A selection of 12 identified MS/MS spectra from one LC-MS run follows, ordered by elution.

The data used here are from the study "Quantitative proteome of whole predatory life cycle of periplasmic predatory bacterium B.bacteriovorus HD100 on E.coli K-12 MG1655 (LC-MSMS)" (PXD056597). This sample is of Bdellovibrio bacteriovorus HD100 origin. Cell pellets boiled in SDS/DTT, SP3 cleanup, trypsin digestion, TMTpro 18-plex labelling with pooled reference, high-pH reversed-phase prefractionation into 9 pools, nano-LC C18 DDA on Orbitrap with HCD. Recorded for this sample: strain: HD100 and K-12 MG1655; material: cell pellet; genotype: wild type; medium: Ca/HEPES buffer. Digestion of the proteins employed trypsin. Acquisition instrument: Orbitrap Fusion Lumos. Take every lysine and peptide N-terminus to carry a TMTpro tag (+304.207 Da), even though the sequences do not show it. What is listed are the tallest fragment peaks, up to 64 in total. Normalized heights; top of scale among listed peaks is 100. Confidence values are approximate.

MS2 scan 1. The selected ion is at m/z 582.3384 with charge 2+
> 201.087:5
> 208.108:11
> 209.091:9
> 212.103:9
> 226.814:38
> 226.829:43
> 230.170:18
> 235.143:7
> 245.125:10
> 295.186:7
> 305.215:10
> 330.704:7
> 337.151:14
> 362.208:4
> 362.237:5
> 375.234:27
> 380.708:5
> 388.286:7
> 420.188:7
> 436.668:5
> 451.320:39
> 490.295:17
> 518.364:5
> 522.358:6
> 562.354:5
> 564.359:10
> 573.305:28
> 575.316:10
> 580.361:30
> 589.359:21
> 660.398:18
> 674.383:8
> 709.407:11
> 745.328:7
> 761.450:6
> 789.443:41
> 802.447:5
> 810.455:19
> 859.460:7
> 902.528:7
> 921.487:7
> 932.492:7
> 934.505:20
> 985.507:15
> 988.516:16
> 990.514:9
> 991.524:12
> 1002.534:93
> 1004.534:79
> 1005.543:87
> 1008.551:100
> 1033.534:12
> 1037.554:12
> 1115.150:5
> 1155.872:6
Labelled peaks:
245.125: y2-NH3
305.215: whole tag
362.237: b1
375.234: y3
490.295: b2
575.316: y5
589.359: b3
660.398: b4
674.383: y6
761.450: a5
789.443: b5
802.447: y7
902.528: b6
Putative IDs:
  GQVAELSR (prob. 99%)
Error: -0.7 ppm
Explained intensity: 18%
Source protein: 2-dehydro-3-deoxyphosphooctonate aldolase (kdsA, P61653)
Location: 223-230
Order not shown by the fragments: S7-R8

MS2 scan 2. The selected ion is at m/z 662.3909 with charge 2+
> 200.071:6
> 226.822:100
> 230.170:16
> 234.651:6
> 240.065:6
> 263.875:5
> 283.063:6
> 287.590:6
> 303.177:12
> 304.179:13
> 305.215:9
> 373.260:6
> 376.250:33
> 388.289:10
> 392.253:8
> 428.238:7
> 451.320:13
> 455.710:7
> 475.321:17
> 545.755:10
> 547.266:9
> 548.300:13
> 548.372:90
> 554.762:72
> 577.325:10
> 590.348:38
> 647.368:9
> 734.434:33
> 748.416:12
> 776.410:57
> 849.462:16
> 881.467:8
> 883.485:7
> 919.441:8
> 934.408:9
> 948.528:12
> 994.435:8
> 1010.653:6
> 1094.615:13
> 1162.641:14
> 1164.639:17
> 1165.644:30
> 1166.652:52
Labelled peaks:
305.215: whole tag
376.250: b1
451.320: y1
475.321: b2
548.372: y2
590.348: b3
647.368: b4
734.434: y4
748.416: a5
776.410: b5
849.462: y5
948.528: y6
Putative IDs:
  AVDGEPK (prob. 99%)
Error: -1.4 ppm
Explained intensity: 40%
Source protein: Cell division protein FtsK (ftsK, Q6MRN4)
Location: 427-433
Order not shown by the fragments: none

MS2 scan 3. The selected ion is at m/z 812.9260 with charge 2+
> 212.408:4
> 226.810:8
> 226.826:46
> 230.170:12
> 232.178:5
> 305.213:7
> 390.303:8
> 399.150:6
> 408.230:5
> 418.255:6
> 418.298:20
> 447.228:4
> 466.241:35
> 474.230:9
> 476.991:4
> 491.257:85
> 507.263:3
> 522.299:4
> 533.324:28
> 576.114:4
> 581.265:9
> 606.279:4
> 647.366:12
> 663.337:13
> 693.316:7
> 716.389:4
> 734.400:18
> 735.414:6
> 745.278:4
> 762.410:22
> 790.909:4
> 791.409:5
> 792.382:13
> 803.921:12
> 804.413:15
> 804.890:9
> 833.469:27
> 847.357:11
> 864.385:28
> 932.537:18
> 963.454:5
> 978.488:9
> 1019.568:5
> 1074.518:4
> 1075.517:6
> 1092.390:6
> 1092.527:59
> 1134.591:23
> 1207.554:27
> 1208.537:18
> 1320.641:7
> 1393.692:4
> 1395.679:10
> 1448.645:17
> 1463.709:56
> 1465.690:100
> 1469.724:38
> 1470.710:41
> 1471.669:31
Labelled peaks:
305.213: whole tag
390.303: a1
418.298: b1
474.230: y4-NH3
491.257: y4
533.324: b2
606.279: y5
647.366: b3
693.316: y6
716.389: b4-H2O
734.400: b4
792.382: y7
803.921: prec-H2O^2+
804.413: prec-NH3^2+
833.469: b5
932.537: b6
978.488: y9
1019.568: b7
1074.518: y10-H2O
1075.517: y10-H2O M+1
1092.527: y10
1134.591: b8
1207.554: y11
Putative IDs:
  LDNSVVSDNTTR (prob. 99%)
Error: -0.9 ppm
Explained intensity: 42%
Source protein: Uncharacterized protein (Bd3269, Q6MI98)
Location: 199-210
Order not shown by the fragments: N9-R12
Likely interfering peptide: NMNVPGEDQYR, 2+, precursor 813.90. Ions: y3 466.241, y4 581.265, y7 864.385, y8 963.454, y10 1208.537

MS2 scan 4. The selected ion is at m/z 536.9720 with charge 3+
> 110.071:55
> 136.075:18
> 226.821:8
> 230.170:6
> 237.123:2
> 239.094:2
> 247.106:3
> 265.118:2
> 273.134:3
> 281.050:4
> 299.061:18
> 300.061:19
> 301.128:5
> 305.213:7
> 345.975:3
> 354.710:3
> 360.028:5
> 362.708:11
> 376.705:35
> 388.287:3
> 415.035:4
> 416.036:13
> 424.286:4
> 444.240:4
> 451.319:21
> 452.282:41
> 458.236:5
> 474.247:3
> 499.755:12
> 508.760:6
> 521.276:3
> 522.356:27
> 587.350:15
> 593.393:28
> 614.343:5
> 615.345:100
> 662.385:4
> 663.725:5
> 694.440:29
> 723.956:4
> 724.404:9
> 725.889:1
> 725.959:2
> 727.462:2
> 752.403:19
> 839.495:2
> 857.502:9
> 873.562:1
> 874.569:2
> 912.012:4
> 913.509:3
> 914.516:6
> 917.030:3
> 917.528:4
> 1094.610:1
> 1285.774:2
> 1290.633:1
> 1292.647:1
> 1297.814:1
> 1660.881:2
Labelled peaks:
110.071: H immonium
136.075: Y immonium
237.123: internal YT-CO
247.106: internal YT-H2O
265.118: internal YT
273.134: internal YH-CO
301.128: internal YH
305.213: whole tag
376.705: b3^2+
424.286: a1
451.319: y1
452.282: b1
458.236: b4^2+
499.755: b5-H2O^2+
508.760: b5^2+
522.356: y2
587.350: a2
593.393: y3
615.345: b2
694.440: y4
724.404: a3
752.403: b3
839.495: y5-H2O
857.502: y5
Putative IDs:
  FYHYTAAK (prob. 99%)
Error: -1.0 ppm
Explained intensity: 74%
Source protein: Uncharacterized protein (Bd1970, Q6MLN7)
Location: 95-102
Order not shown by the fragments: none

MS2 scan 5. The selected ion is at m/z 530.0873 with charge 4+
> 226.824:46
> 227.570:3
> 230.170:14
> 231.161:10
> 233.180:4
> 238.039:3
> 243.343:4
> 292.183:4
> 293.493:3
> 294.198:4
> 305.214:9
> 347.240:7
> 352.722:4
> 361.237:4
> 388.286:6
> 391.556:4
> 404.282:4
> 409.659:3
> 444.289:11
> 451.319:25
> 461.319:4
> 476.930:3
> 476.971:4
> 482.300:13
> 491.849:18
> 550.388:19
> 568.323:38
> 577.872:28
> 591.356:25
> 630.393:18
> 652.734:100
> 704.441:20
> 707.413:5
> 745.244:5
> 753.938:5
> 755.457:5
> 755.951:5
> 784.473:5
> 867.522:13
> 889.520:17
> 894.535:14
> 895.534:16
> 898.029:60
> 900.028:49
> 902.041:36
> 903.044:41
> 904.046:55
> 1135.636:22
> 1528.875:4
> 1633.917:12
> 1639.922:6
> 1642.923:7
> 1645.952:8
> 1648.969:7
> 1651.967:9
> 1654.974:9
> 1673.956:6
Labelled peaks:
231.161: b1^2+
305.214: whole tag
352.722: b3-NH3^2+
361.237: b3^2+
451.319: y1
461.319: b1
482.300: b5^2+
491.849: y3^2+
550.388: y2
568.323: b7^2+
577.872: y5^2+
591.356: b2-NH3
704.441: b3-NH3
784.473: b8^2+
1135.636: b7
Putative IDs:
  RFLLEGDKVK (prob. 99%)
Error: +0.5 ppm
Explained intensity: 28%
Source protein: Translation initiation factor IF-3 (infC, Q6MMK9)
Location: 84-93
Order not shown by the fragments: F2-L3, L4-E5, G6-D7

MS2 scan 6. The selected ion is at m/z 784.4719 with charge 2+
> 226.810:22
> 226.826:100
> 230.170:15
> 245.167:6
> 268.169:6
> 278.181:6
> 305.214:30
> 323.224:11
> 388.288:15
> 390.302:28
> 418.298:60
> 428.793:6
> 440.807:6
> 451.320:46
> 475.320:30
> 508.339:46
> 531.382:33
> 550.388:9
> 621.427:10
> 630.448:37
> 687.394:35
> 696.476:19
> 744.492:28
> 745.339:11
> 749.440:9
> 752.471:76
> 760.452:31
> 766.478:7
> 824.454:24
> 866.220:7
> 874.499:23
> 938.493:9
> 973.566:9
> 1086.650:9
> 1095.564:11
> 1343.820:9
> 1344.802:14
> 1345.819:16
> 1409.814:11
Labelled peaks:
305.214: whole tag
390.302: a1
418.298: b1
451.320: y1
531.382: b2
630.448: b3
744.492: b4
752.471: prec-CH4SO^2+
760.452: y4-CH4SO
824.454: y4
874.499: y5-CH4SO
938.493: y5
973.566: y6-CH4SO
1086.650: y7-CH4SO
Putative IDs:
  LLVNPM[Oxidation]EK (prob. 98%)
Error: -0.5 ppm
Explained intensity: 51%
Source protein: Uncharacterized protein (Bd2356, Q6MKN2)
Location: 246-253
Order not shown by the fragments: P5-E7

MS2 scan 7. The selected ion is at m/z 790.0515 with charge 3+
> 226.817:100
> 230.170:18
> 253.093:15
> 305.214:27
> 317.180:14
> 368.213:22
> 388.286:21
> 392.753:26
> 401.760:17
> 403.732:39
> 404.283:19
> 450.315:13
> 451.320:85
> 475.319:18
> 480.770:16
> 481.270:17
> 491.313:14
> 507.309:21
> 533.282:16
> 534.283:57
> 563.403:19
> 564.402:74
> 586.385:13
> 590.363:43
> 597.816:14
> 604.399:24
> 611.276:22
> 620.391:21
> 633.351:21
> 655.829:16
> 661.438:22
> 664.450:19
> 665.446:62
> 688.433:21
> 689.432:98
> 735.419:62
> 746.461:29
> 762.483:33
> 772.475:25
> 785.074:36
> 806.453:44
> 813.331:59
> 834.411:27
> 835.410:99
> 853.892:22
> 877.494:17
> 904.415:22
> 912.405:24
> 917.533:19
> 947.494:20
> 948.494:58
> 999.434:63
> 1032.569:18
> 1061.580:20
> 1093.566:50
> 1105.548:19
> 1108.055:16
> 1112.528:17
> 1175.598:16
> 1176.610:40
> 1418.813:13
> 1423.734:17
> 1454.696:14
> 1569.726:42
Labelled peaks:
305.214: whole tag
507.309: b2
611.276: y5
620.391: b3
735.419: b4
806.453: b5
813.331: y7
877.494: b6
912.405: y8
999.434: y9
1093.566: b8
1112.528: y10
Putative IDs:
  TTIDAATDYLSVSDESGYR (prob. 99%)
Error: -3.2 ppm
Explained intensity: 21%
Source protein: CUB domain-containing protein (Bd1137, Q6MNU6)
Location: 1151-1169
Order not shown by the fragments: T1-T2, T7-D8, S13-D14, E15-R19

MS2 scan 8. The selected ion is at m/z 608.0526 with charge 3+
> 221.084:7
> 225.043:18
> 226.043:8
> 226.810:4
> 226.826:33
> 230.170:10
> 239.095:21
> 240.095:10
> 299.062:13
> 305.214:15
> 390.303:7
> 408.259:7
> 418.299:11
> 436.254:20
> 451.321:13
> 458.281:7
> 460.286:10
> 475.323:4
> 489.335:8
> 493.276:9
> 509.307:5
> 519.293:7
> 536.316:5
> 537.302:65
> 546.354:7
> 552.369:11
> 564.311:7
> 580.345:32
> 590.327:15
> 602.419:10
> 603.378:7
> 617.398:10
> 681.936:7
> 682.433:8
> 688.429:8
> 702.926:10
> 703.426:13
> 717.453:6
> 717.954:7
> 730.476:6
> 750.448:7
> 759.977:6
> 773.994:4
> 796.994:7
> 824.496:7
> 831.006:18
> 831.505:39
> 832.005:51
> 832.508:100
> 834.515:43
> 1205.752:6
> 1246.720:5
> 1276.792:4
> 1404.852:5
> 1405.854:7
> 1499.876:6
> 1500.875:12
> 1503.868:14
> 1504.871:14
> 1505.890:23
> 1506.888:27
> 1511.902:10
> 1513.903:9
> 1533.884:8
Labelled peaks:
305.214: whole tag
390.303: a1
418.299: b1
460.286: y4
475.323: b2
546.354: b3
603.378: y8^2+
617.398: b4
681.936: b8^2+
682.433: b8^2+ M+1
688.429: b5
702.926: y11^2+
703.426: y11^2+ M+1
717.453: b9^2+
717.954: b9^2+ M+1
773.994: b10^2+
1205.752: y8
1276.792: y9
1404.852: y11
1405.854: y11 M+1
Putative IDs:
  LGAAAIKEAITR (prob. 90%)
Error: +1.5 ppm
Explained intensity: 17%
Source protein: Probable acetyl-CoA acetyltransferase (Bd2095, Q6MLB9)
Location: 29-40
Order not shown by the fragments: I6-E8, T11-R12

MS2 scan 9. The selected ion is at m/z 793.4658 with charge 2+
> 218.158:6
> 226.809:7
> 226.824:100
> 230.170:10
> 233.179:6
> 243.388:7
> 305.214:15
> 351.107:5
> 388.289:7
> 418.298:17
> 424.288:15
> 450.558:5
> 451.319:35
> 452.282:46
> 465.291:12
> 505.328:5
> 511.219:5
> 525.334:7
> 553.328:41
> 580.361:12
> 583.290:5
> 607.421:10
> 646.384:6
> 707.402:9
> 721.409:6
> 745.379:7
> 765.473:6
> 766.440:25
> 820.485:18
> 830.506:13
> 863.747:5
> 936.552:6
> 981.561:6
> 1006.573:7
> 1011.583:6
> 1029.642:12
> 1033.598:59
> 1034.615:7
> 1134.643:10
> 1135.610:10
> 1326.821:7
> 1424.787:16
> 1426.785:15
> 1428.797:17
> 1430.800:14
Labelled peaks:
305.214: whole tag
424.288: a1
451.319: y1
452.282: b1
525.334: a2
553.328: b2
580.361: y2
583.290: internal PGLWE
707.402: b4
766.440: y3
820.485: b5
936.552: y5
1006.573: b6
1033.598: y6
1134.643: y7
1135.610: b7
Putative IDs:
  FTPGLWEK (prob. 99%)
Error: +0.6 ppm
Explained intensity: 48%
Source protein: Uncharacterized protein (Bd0498, Q6MQH0)
Location: 482-489
Order not shown by the fragments: none

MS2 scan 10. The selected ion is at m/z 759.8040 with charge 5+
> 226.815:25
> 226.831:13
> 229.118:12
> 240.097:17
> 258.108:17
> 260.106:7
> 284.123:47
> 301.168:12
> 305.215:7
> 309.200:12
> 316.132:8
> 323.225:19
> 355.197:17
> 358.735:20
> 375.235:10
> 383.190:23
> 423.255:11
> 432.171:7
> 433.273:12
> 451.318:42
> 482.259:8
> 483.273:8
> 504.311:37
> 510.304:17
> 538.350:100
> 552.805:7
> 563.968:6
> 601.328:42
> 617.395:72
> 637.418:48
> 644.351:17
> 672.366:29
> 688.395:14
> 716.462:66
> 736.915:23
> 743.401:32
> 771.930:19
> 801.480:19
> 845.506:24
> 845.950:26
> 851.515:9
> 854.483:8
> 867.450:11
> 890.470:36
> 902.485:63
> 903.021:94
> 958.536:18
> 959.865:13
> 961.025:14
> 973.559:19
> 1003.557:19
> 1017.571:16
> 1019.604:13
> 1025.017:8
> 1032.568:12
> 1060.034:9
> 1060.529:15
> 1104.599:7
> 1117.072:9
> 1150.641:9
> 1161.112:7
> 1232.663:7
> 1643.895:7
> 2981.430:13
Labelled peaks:
284.123: internal PAD
305.215: whole tag
316.132: internal PM[Oxidation]A
383.190: internal PADV
432.171: internal SSEQ
451.318: y1
482.259: internal PADVV
510.304: y7^2+
538.350: y2
637.418: y3
644.351: b9^2+
771.930: b12^2+
851.515: y5
867.450: b5
1019.604: y7
1060.034: b17^2+
1060.529: b17^2+ M+1
1150.641: b8
Putative IDs:
  TFAQDVALHIAAM[Oxidation]NPM[Oxidation]AISSEQIPADVVSK (prob. 90%)
Error: -1.1 ppm
Explained intensity: 30%
Source protein: Elongation factor Ts (tsf, P61331)
Location: 183-212
Order not shown by the fragments: T1-D5, V6-L8, I10-A12, M13-A17, I18-I23, P24-A25, D26-V27

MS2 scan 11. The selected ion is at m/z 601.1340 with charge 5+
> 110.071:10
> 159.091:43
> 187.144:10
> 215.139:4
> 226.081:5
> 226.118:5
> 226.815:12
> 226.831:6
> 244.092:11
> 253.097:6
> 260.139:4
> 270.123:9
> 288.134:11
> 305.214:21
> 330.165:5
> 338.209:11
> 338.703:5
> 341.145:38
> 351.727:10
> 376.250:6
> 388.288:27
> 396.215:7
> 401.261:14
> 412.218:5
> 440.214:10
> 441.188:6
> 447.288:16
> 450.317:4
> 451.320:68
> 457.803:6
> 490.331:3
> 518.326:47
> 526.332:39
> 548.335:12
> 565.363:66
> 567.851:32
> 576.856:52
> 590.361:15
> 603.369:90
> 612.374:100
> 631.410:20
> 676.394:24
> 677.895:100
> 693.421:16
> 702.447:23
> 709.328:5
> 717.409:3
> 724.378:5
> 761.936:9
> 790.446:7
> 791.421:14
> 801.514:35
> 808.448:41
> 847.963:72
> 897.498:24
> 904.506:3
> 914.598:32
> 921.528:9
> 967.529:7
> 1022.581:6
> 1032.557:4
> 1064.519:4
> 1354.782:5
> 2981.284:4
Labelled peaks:
110.071: H immonium
159.091: W immonium
187.144: internal TI-CO
215.139: internal TI
226.118: internal PAG
244.092: internal DQ
260.139: internal WT-CO
270.123: internal WT-H2O
288.134: internal WT
305.214: whole tag
330.165: internal TID
338.703: y3-NH3^2+
341.145: internal PAGD
376.250: b1
396.215: y4-NH3^2+
440.214: internal PAGDV
441.188: internal HTAM
447.288: b2
451.320: y1
490.331: a3
518.326: b3
526.332: b8^2+
548.335: y2-NH3
565.363: y2
567.851: b9-H2O^2+
576.856: b9^2+
603.369: b10-H2O^2+
612.374: b10^2+
631.410: b4
676.394: y3-NH3
677.895: b11^2+
693.421: y3
702.447: b5
717.409: b12-H2O^2+
761.936: b13^2+
790.446: b14^2+
791.421: y4-NH3
801.514: b6
808.448: y4
847.963: b15^2+
897.498: b16^2+
904.506: y5-NH3
914.598: b7
921.528: y5
1022.581: y6
1354.782: b11
Putative IDs:
  AAAIAVIHTAMPAGDVWTIDQNK (prob. 99%)
Error: -0.5 ppm
Explained intensity: 89%
Source protein: Fimbrial protein pilA (pilA, Q6MNG6)
Location: 158-180
Order not shown by the fragments: P12-A13

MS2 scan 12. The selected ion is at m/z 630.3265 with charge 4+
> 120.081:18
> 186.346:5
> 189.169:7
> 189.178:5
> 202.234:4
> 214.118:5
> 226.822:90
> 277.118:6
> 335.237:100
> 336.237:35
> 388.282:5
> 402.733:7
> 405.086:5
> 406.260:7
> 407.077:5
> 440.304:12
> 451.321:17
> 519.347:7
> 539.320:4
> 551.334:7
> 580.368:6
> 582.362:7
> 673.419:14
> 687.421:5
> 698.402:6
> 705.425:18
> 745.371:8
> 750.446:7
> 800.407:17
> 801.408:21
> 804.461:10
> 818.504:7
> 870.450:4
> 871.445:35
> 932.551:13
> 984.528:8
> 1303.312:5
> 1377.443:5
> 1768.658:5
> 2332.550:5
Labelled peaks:
406.260: b1
451.321: y1
582.362: y2
673.419: b4
750.446: y4
804.461: b5
Putative IDs:
  TPGLMLMEMGMSQGPAMK (prob. 90%)
Error: -0.6 ppm
Explained intensity: 11%
Source protein: Release factor glutamine methyltransferase (hemK, Q6MRK8)
Location: 245-262
Order not shown by the fragments: P2-L4, L6-G14, P15-A16